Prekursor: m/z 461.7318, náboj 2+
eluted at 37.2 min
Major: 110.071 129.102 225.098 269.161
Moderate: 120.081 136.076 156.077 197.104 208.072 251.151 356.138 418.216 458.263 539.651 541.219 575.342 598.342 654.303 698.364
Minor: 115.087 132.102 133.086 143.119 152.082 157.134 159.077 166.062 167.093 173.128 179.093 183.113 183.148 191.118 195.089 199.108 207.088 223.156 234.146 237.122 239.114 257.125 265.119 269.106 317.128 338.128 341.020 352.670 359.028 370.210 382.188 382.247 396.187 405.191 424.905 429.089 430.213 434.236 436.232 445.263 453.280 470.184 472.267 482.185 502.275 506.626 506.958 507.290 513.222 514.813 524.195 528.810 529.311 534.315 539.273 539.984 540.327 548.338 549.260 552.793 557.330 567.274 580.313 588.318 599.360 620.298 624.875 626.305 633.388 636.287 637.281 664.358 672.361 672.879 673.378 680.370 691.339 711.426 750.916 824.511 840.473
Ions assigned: 132.102 y1 +L; 269.161 y2 +H; 382.247 y3 +L; 453.280 y4 +A; 698.364 y6 +MN; 418.216 y7^2 +H; 225.098 b2 +SH; 356.138 b3 +M; 470.184 b4 +N; 541.219 b5 +A; 654.303 b6 +L; 396.187 b7^2 +H; 251.151 y2-18; 207.088 b2-18; 338.128 b3-18; 524.195 b5-17; 636.287 b6-18; 637.281 b6-17; 197.104 a2; 513.222 a5; 626.305 a6; 269.106 int HM; 317.128 int MNA; 430.213 int MNAL; 436.232 int NALH; 110.071 Imm-H
First choice: SHMNALHL, probability 99%
Modifications: none
Formula: C39H63N13O11S
Theoretical neutral mass: 921.4491 Da
Precursor mass error: -0.0 ppm
Intensity explained: 48%
Bond coverage: 7 of 7
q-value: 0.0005
Source protein: Glucose-6-phosphate 1-dehydrogenase (G6PD, P11413)
Protein's organism: Homo sapiens
Measured neutral mass: 921.449 Da
Order taken from the database: none
Probable second peptide in the scan: KTLDVDATYEIAKRSH [z=4] - 156.077 y1; 458.263 b4; 557.330 b5; 598.342 y5; 672.361 b6; 711.426 y6; 840.473 y7

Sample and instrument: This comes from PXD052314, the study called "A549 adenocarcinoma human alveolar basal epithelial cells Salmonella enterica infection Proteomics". Organisms in this study: Escherichia coli and Homo sapiens. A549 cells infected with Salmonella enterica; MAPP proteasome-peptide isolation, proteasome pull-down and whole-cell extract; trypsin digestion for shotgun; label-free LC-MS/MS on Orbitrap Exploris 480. Recorded for this sample: strain: A549; material: cells. Enzyme field: none; sample not digested. Instrument: Orbitrap Exploris 480; fragmentation: HCD.